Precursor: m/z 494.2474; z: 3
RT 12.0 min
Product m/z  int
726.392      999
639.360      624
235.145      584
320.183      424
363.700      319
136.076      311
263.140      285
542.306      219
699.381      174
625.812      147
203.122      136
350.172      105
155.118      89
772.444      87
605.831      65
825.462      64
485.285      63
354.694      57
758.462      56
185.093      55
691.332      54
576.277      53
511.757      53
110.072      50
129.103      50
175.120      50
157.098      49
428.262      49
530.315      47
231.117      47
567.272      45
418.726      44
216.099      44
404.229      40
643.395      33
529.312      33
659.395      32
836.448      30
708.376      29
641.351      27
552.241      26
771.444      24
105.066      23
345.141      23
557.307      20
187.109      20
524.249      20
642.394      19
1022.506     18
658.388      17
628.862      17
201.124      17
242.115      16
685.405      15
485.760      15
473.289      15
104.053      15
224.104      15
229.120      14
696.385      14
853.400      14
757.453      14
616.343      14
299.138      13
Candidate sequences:
#1 VMVEGEHPEQVAR (very strong, 99%)
Modified residues: none
Calculated monoisotopic mass: 1479.7140 Da
Bond coverage: 8 of 12
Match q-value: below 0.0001
Protein: Phosphoglucosamine mutase (glmM, Q72CK1)
Protein's organism: Nitratidesulfovibrio vulgaris
Order taken from the database: G5-E6, P8-E9, Q10-A12
Ion assignments:
175.120: y1 +R
473.289: y4 +QVA
699.381: y6 +PE
836.448: y7 +H
418.726: y7^2
1022.506: y9 +GE
511.757: y9^2
576.277: y10^2 +E
625.812: y11^2 +V
691.332: y12^2 +M
231.117: b2 +VM
567.272: y10-18^2
203.122: a2
104.053: imm(M)
110.072: imm(H)

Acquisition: The study covers Nitratidesulfovibrio vulgaris str. Hildenborough and Methanococcus maripaludis S2. Enzyme: trypsin. Fragmentation: HCD; instrument: Orbitrap Exploris 480.